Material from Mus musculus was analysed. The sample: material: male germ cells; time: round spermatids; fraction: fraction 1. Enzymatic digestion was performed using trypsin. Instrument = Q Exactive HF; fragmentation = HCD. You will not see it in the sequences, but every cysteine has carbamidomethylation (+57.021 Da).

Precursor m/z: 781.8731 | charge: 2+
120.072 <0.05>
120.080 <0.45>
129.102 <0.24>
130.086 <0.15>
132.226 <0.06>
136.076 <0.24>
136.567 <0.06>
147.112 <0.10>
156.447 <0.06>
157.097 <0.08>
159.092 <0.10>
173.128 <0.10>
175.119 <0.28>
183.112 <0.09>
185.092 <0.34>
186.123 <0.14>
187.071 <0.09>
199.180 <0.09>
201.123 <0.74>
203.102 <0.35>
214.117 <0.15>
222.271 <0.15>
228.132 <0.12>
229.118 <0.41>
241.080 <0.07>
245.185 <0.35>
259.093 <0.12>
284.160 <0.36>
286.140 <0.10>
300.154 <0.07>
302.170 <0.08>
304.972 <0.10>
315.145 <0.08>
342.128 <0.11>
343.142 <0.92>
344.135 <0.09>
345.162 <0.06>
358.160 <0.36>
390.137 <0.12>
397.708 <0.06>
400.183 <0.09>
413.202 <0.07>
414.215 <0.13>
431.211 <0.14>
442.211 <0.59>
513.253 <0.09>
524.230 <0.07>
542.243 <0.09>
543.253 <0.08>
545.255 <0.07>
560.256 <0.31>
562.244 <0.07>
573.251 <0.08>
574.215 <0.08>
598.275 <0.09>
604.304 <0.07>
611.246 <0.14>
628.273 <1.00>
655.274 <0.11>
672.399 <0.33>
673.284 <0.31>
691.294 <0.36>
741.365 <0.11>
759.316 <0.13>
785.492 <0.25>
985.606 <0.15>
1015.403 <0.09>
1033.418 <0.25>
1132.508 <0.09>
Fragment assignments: 245.19 y2 +LI | 203.10 b2 +TT | 302.17 b3 +V | 431.21 b4 +E | 560.26 b5 +E | 691.29 b6 +M | 185.09 b2-H2O | 284.16 b3-H2O | 413.20 b4-H2O | 542.24 b5-H2O | 673.28 b6-H2O | 286.14 int(VAD) | 300.15 int(ADL) | 343.14 int(PMN) | 358.16 int(VEE) | 400.18 int(NVAD) | 442.21 int(PMNV) | 628.27 int(PMNVAD)
Peptide call: TTVEEMPMNVADLI
Certainty: 99%
Elemental formula: C66H111N15O24S2; Calculated mass: 1561.7368 Da; Precursor mass error: -3.3 ppm; Matched intensity: 45%; Bond coverage: 6 of 13; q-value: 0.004; Species: Mus musculus; Neutral mass: 1561.732 Da; Termini: one end was not made by the enzyme